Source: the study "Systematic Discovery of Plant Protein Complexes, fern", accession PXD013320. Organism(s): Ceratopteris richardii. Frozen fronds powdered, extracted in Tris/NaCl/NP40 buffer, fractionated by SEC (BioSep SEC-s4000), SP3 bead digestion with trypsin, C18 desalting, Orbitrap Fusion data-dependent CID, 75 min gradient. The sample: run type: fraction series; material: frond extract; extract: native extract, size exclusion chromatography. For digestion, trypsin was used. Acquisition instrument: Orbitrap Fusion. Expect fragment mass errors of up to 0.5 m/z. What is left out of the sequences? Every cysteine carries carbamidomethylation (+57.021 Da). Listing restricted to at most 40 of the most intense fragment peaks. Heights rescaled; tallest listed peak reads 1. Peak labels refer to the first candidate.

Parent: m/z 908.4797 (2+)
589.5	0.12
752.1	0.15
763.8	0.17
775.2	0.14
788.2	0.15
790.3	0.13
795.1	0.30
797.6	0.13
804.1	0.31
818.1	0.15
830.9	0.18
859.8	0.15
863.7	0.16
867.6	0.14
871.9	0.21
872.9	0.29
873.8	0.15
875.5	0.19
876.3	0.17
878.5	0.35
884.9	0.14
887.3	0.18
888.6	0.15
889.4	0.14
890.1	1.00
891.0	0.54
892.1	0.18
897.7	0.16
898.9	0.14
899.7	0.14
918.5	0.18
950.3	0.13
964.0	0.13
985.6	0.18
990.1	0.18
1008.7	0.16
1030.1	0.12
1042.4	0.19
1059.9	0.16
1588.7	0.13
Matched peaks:
795.1	y(14)^2
918.5	y(8)
1588.7	y(14)
589.5	y(5)
Leading candidate: NIWANDLAESISLLEK
Probability correct: 0.60
Precursor neutral mass: 1814.945 Da